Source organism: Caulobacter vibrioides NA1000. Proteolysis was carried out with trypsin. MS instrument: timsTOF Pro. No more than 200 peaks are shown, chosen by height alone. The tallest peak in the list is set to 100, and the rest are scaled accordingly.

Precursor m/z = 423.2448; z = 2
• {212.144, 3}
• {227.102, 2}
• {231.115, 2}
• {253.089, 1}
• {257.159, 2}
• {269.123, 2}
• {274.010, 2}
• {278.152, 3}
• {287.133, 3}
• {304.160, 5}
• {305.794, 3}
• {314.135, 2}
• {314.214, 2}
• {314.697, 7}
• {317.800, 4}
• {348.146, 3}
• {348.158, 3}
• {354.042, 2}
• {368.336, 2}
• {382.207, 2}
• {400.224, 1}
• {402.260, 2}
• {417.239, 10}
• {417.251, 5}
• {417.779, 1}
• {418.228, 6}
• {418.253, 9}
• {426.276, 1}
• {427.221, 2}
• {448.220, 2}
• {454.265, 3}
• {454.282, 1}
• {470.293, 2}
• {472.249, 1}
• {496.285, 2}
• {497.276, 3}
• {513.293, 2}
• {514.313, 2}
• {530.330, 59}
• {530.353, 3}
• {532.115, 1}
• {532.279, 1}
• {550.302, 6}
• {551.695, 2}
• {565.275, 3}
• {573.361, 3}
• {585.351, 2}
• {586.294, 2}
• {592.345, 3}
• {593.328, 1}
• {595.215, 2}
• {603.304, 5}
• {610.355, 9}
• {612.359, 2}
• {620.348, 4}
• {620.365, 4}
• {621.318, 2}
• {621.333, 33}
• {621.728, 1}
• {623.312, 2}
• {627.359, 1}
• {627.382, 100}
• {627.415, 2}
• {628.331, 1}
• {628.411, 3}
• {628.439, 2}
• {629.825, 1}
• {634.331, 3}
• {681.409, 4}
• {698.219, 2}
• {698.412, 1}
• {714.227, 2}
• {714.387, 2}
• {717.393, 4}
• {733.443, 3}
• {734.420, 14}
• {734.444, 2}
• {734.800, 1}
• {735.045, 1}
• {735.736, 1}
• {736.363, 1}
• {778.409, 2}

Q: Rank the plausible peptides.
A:
1. FAPLLER (secure, 98%)

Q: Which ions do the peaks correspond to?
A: 257.159 is y4-NH3++, 287.133 is y2-NH3, 304.160 is y2, 400.224 is y3-NH3, 417.251 is y3, 513.293 is y4-NH3, 530.330 is y4, 610.355 is y5-NH3, 627.382 is y5, 698.412 is y6

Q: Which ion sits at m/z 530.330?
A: m/z 530.330 is y4: the last 4 residues (LLER), charge 1+.

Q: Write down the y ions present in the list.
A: y2, y3, y4, y5 and y6.